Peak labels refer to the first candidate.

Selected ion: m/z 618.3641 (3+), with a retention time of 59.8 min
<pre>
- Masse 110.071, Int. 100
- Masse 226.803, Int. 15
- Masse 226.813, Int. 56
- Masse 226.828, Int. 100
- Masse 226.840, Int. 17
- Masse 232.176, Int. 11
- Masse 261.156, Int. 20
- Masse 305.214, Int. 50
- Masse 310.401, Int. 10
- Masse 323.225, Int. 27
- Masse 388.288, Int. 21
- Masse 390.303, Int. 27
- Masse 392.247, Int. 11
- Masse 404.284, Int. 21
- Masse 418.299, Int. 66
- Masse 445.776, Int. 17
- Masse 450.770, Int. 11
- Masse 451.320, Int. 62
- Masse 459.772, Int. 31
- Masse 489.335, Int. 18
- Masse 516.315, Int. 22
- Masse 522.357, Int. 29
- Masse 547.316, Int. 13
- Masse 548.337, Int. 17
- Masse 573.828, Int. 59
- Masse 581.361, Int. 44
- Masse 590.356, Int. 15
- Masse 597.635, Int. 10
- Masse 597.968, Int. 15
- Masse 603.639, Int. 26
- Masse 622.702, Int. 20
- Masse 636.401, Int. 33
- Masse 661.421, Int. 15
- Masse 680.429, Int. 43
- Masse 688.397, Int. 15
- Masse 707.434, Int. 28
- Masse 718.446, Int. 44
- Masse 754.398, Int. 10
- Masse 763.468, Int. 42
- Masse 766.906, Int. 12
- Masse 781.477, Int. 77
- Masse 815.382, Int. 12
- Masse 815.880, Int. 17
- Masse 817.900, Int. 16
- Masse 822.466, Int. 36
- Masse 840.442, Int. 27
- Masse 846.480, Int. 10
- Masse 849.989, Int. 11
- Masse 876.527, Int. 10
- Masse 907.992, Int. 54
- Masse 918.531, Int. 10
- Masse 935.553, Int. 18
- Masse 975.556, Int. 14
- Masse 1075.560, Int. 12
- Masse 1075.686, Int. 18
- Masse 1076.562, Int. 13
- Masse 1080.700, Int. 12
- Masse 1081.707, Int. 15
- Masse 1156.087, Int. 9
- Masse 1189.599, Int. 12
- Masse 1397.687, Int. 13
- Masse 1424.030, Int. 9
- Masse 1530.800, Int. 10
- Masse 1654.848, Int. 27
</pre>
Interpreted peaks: 451.320 -> y1 +K[TMTpro], 522.357 -> y2 +A, 636.401 -> y3 +N, 707.434 -> y4 +A, 822.466 -> y5 +D, 935.553 -> y6 +L, 418.299 -> b1 +[TMTpro]-I, 581.361 -> b2 +Y, 680.429 -> b3 +V, 781.477 -> b4 +T, 918.531 -> b5 +H, 459.772 -> b5^2, 516.315 -> b6^2 +L, 573.828 -> b7^2 +D, 763.468 -> b4-H2O, 450.770 -> b5-H2O^2, 390.303 -> a1, 110.071 -> H immonium, 305.214 -> cleaved tag
Likeliest peptide: [TMTpro]-IYVTHLDANAK[TMTpro] (99%)
Elemental formula: C72[13C]14H139N17[15N]4O23 | Precursor mass error: +0.0 ppm | Share of listed intensity explained: 47% | Bond coverage: 10 of 10 | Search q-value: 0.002 | Source protein: tRNA (guanosine(18)-2'-O)-methyltransferase (spoU, Q6MNP1) | Organism: Bdellovibrio bacteriovorus | Measured neutral mass: 1852.070 Da

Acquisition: Protein digestion was performed with trypsin. These spectra were measured on Orbitrap Fusion Lumos.